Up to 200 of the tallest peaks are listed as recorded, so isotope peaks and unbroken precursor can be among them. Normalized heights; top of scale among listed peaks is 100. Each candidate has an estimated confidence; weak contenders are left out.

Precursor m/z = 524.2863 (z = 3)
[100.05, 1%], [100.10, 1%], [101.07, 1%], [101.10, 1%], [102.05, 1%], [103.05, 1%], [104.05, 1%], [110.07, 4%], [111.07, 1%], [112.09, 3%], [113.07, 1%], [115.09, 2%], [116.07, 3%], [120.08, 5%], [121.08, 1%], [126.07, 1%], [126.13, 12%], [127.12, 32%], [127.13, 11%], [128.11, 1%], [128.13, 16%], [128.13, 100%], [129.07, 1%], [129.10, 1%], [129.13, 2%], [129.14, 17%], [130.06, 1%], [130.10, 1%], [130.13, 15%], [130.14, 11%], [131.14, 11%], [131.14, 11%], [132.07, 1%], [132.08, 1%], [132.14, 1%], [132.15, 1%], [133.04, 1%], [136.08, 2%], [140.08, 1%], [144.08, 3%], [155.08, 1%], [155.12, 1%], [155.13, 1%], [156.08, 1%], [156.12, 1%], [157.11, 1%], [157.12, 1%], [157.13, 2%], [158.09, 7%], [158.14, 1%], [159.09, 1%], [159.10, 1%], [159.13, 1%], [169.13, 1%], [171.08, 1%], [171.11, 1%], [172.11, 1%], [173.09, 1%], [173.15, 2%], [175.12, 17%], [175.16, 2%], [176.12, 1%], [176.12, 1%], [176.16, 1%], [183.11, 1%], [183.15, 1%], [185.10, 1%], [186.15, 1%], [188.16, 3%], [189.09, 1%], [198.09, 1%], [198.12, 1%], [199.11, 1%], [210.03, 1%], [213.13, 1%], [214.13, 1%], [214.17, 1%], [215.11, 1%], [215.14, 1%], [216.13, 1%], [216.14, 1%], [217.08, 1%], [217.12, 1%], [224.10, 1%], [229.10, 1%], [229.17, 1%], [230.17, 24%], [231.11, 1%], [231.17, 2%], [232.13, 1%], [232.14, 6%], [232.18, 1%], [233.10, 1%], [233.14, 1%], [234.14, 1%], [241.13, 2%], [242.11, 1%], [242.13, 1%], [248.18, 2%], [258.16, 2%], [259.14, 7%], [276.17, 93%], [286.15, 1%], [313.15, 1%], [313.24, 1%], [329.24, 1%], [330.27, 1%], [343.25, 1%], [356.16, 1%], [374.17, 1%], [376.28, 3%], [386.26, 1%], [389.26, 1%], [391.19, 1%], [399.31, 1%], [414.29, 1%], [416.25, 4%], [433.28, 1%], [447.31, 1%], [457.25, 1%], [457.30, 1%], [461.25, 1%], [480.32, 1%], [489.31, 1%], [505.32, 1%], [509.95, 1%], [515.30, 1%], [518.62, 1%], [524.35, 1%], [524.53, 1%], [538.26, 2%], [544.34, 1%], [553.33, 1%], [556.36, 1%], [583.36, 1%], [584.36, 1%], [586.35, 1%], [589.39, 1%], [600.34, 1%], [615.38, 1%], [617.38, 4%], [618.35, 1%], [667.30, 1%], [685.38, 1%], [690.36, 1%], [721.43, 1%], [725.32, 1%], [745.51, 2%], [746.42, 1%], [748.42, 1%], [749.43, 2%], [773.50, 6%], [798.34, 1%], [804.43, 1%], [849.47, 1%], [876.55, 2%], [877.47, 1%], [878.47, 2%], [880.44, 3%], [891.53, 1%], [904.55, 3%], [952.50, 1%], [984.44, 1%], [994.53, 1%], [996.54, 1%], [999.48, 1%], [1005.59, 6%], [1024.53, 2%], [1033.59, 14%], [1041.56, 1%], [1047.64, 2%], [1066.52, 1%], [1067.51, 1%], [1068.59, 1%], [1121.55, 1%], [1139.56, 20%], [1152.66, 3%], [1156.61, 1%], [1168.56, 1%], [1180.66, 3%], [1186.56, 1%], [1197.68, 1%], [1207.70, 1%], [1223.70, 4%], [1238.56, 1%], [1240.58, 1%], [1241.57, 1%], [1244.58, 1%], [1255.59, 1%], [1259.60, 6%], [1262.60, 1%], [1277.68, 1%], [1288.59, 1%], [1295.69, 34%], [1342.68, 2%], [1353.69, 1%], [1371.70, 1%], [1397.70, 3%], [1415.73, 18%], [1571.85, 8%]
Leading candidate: [TMT6plex]-WK[TMT6plex]MEFDTR
Assignment confidence: near certain
Chemical formula: C66[13C]8H113N15[15N]2O18S | Calculated monoisotopic mass: 1569.8379 Da | Share of listed intensity explained: 74% | Protein match: NADH dehydrogenase [ubiquinone] iron-sulfur protein 4, mitochondrial (NDUFS4, O43181) | Protein positions: 97-104 | Species: Homo sapiens | Measured neutral mass: 1569.837 Da
Interpreted peaks: Imm-E = 102.05; Imm-M = 104.05; Imm-R-NH3 = 112.09; Imm-F = 120.08; Imm-F+i = 121.08; tag reporter = 126.13; tag reporter = 127.12; tag reporter = 127.13; tag reporter = 128.13; tag reporter = 128.13; tag reporter = 129.13; tag reporter = 129.14; tag reporter = 130.13; tag reporter = 130.14; tag reporter = 131.14; tag reporter = 131.14; y1-H2O = 157.11; y1-NH3 = 158.09; Imm-W = 159.09; y1-NH3+i = 159.10; y1 = 175.12; y1+i = 176.12; internal DT-CO = 189.09; internal DT = 217.08; whole tag = 230.17; whole tag+i = 231.17; whole tag+2i = 232.18; y2-H2O = 258.16; y2-NH3 = 259.14; y2 = 276.17; y3-NH3 = 374.17; y3 = 391.19; b1 = 416.25; internal K[TMT6plex]M = 489.31; y4 = 538.26; internal K[TMT6plex]ME = 618.35; y5 = 667.30; a2 = 745.51; b2 = 773.50; y6 = 798.34; a3 = 876.55; b3 = 904.55; a4 = 1005.59; b4 = 1033.59; a5 = 1152.66; b5 = 1180.66; b6-H2O = 1277.68; b6 = 1295.69

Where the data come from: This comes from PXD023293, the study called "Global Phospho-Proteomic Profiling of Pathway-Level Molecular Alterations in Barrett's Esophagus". This one is from Homo sapiens. Digestion enzyme: trypsin. The measurements were made on Q Exactive HF-X. Where isotope peaks gave a fragment's charge, it was converted to its singly charged m/z.